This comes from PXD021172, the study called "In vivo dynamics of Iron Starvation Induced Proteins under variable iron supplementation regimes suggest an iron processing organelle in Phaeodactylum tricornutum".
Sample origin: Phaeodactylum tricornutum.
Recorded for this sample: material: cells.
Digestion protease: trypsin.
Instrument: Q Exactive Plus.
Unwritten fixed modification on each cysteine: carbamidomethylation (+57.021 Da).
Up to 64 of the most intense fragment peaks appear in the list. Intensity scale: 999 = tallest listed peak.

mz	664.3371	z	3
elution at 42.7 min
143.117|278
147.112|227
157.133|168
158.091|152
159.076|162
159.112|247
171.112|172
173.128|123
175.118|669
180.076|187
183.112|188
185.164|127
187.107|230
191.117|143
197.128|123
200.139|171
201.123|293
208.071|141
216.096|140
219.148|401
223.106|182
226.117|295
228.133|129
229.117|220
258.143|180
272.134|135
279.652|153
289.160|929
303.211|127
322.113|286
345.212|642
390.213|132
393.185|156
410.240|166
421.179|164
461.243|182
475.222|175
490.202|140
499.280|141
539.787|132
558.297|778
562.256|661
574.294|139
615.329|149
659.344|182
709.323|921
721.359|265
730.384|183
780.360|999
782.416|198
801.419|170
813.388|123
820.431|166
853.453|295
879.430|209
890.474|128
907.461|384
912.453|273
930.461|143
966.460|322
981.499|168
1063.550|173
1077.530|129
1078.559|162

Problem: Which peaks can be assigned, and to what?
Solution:
175.118  y1 +R
289.160  y2 +N
475.222  y4 +AD
562.256  y5 +S
709.323  y6 +F
780.360  y7 +A
879.430  y8 +V
966.460  y9 +S
813.388  b7
912.453  b8 +V
158.091  y1-NH3
272.134  y2-NH3
219.148  a2
258.143  internal SVA

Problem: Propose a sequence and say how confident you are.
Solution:
1) FVGHEKDVLSVAFSADNR 0.99

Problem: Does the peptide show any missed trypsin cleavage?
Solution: Yes; the enzyme missed 1, after K6.

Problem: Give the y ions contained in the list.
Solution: y1, y2, y4, y5, y6, y7, y8 and y9.

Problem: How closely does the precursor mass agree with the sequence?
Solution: A theoretical m/z of 664.3376 puts the error at -0.7 ppm.

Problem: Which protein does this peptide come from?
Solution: Guanine nucleotide-binding protein subunit beta-like protein (PTTT1_LOCUS40887, A0A8J9XAI7), residues 106 to 123.